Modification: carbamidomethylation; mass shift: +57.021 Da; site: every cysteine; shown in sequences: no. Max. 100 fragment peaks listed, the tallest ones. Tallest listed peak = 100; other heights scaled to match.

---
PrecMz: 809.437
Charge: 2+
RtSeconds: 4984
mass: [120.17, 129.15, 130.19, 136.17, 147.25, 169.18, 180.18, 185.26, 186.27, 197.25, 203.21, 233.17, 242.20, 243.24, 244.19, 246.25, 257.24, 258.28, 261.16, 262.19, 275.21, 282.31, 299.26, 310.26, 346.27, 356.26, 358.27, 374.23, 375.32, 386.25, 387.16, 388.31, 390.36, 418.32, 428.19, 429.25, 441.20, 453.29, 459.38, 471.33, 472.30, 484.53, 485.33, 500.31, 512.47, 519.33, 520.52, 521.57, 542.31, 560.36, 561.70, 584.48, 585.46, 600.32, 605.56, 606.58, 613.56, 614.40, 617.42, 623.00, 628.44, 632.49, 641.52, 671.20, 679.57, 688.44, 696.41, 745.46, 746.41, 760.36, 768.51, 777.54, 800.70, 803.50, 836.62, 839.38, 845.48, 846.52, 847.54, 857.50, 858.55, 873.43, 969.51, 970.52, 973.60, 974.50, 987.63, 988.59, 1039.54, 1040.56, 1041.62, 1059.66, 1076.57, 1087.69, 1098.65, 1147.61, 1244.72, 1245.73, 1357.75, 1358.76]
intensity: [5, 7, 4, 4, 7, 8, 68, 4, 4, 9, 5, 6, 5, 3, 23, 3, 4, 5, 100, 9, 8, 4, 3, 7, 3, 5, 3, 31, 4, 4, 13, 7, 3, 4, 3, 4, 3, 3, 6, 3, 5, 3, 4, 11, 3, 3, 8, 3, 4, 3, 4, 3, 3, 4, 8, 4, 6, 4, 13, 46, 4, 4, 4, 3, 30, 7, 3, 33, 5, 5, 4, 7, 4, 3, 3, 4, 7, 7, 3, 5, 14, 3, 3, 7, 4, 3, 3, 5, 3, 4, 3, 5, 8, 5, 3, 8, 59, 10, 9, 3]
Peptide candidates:
* LM[+15.9949]LPAW[+31.9898]LGAGTALQK, probability 0.90
Calculated mass: 1616.8596 Da | Share of listed intensity explained: 57% | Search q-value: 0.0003 | Order not fixed by the main ion series: L1-M2
Fragment matches: y1 at 147.25; y2 at 275.21; y3 at 388.31; y4 at 459.38; y5 at 560.36; y6 at 617.42; y7 at 688.44; y8 at 745.46; y9 at 858.55; y10 at 1076.57; y11 at 1147.61; y12 at 1244.72; y12²⁺ at 623.00; y13 at 1357.75; y13²⁺ at 679.57; b2 at 261.16; b3 at 374.23; b4 at 471.33; b6 at 760.36; b7 at 873.43; y1-H2O at 129.15; y2-H2O at 257.24; y10-NH3 at 1059.66; b2-NH3 at 244.19; b3-H2O at 356.26; b4-H2O at 453.29; b10-H2O at 1040.56; a2 at 233.17; a3 at 346.27; a7 at 845.48; b3 13C at 375.32; y8 13C at 746.41; b10-H2O 13C at 1041.62; y12 13C at 1245.73; y13 13C at 1358.76

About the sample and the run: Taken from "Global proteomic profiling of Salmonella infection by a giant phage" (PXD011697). Conditions of this sample: organism: Salmonella enterica serovar Typhimurium; material: cells; medium: M9CA medium with glucose. The peptides result from digestion with trypsin. Spectra were acquired on Orbitrap Fusion Lumos. Fragment m/z values are accurate only to about 0.5.